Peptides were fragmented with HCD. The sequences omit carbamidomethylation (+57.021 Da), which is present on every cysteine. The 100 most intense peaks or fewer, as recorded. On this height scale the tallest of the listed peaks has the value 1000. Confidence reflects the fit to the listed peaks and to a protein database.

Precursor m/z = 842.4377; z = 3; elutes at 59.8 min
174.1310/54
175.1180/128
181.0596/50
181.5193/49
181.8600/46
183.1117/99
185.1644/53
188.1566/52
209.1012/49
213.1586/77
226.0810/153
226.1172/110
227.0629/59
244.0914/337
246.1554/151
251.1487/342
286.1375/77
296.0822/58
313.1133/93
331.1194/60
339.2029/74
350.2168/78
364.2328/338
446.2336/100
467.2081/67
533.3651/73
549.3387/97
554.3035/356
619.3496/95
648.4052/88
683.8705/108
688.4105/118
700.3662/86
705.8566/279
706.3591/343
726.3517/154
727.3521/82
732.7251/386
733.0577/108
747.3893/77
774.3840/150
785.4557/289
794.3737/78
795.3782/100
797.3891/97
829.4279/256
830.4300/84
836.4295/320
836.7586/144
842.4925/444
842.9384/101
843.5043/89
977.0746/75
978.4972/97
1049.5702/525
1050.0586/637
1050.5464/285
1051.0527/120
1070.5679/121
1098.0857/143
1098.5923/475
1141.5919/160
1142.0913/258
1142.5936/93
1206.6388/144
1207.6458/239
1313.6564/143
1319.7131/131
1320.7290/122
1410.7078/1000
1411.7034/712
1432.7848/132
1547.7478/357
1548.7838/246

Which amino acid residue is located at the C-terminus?
Residue: arginine (R).

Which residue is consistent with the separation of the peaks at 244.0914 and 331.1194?
Observed 87.0280, residue mass 87.0320, matched to serine (S).

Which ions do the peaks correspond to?
175.1180 y1 +R, 246.1554 y2 +A, 554.3035 y6, 829.4279 y8 +FQ, 1070.5679 y10 +QL, 1313.6564 y12 +QD, 1410.7078 y13 +P, 705.8566 y13++, 1547.7478 y14 +H, 774.3840 y14++, 1049.5702 y19++, 1098.0857 y20++ +P, 1141.5919 y21++ +S, 244.0914 b2 +QD, 331.1194 b3 +S, 226.0810 b2-H2O, 227.0629 b2-NH3, 313.1133 b3-H2O, 836.4295 parent-H2O+++, 185.1644 internal LV-CO, 213.1586 internal LV, 226.1172 internal PQ, 339.2029 internal PQI, 350.2168 internal LVH, 549.3387 internal PPQIL, 648.4052 internal PPQILV, 688.4105 internal PQILVH, 706.3591 y13++ M+1, 830.4300 y8 M+1, 836.7586 parent-H2O+++ M+1, 1142.0913 y21++ M+1, 1142.5936 y21++ M+2, 1411.7034 y13 M+1

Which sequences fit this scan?
QDSPPQILVHPQDQLFQGPGPAR (prob. 0.99)

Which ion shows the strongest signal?
m/z 1410.7078 is labelled y13, which refers to the last 13 residues (PQDQLFQGPGPAR), charge 1+.